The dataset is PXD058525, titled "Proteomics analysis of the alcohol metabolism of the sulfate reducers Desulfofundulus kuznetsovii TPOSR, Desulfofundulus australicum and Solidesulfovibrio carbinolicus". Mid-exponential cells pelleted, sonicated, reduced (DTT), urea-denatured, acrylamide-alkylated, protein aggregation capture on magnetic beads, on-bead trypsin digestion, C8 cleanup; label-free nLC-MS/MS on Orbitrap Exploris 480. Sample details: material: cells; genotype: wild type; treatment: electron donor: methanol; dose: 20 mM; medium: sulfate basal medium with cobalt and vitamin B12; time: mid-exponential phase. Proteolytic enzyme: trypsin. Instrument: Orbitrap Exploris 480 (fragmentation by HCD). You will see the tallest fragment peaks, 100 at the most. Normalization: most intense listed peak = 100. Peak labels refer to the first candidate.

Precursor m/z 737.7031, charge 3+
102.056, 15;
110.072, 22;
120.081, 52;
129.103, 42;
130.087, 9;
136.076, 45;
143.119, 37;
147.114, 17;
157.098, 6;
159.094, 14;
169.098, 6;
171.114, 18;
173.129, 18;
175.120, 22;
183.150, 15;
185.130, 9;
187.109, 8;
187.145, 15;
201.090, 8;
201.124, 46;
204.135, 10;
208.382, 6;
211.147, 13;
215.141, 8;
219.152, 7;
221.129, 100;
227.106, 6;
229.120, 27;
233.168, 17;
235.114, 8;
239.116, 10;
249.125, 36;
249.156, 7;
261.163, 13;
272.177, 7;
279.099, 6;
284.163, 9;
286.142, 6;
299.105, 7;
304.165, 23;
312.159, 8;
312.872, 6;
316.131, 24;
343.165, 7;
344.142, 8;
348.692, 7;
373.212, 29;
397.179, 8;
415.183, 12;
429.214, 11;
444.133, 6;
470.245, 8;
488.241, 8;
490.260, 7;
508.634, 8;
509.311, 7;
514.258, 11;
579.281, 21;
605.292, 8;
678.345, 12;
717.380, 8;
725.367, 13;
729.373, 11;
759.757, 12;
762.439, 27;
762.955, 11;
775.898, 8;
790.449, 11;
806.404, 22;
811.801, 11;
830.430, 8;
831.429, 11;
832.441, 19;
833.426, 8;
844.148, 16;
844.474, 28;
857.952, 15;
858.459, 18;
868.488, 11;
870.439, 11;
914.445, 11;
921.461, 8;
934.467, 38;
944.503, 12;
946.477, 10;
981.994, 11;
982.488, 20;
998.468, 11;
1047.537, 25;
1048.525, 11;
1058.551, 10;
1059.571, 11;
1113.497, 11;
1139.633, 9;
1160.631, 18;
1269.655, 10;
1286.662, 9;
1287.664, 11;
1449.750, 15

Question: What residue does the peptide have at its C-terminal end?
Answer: Lysine (K).

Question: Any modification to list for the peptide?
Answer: No, none.

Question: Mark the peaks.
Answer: y1 = 147.114 | y3 = 373.212 | y3++ = 187.109 | y4 = 488.241 | y6 = 717.380 | y7 = 831.429 | y8 = 944.503 | y9 = 1058.551 | y11 = 1286.662 | y12 = 1449.750 | y12++ = 725.367 | y16++ = 946.477 | y17++ = 981.994 | b2 = 249.125 | y1-H2O = 129.103 | y1-NH3 = 130.087 | y11-NH3 = 1269.655 | a2 = 221.129 | int. DIN = 343.165 | int. ADID = 415.183 | imm. E = 102.056 | imm. F = 120.081 | imm. Y = 136.076 | y17++ M+1 = 982.488 | y11 M+1 = 1287.664

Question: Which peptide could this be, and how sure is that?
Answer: TFADIDVYDINLNTKDPEK
Match probability: 0.99
Probable second peptide in the scan: WELLQQVDTSTR, 2+, precursor 738.38. Ions: y1 = 175.120 | b2 = 316.131 | b3 = 429.214 | y5 = 579.281 | y6 = 678.345 | y7 = 806.404 | y8 = 934.467 | y10 = 1160.631